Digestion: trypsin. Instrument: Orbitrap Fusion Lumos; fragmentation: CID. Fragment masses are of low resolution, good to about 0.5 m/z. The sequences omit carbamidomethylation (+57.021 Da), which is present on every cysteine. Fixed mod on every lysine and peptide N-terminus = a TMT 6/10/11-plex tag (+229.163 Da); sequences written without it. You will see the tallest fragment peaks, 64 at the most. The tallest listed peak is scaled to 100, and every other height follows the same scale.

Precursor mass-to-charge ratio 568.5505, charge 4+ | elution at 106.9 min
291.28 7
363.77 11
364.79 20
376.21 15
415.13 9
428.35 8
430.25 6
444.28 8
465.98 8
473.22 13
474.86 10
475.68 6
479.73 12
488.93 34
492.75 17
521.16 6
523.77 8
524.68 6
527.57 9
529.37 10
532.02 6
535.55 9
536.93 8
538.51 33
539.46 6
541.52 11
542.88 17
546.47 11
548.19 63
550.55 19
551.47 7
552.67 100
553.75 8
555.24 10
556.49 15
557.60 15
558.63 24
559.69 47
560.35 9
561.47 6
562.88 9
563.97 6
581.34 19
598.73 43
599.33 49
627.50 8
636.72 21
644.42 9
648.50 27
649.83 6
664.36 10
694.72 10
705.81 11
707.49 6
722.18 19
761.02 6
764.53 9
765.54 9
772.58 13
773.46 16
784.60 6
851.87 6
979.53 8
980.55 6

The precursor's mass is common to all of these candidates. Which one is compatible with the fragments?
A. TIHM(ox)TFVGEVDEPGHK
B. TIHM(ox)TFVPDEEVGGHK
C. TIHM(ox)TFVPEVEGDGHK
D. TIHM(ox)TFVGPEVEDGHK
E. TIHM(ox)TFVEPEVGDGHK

TIHM(ox)TFVPDEEVGGHK, labeled B. b and y ions that find a matching peak: 14 for A, 21 for B, 16 for C, 14 for D and 15 for E.

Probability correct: 99%
Peak identities:
  376.21 y1
  627.50 y4
  363.77 y5²⁺
  428.35 y6²⁺
  492.75 y7²⁺
  550.55 y8²⁺
  598.73 y9²⁺
  648.50 y10²⁺
  722.18 y11²⁺
  772.58 y12²⁺
  444.28 b2
  581.34 b3
  291.28 b3²⁺
  364.79 b4²⁺
  415.13 b5²⁺
  488.93 b6²⁺
  538.51 b7²⁺
  644.42 b9²⁺
  773.46 b11²⁺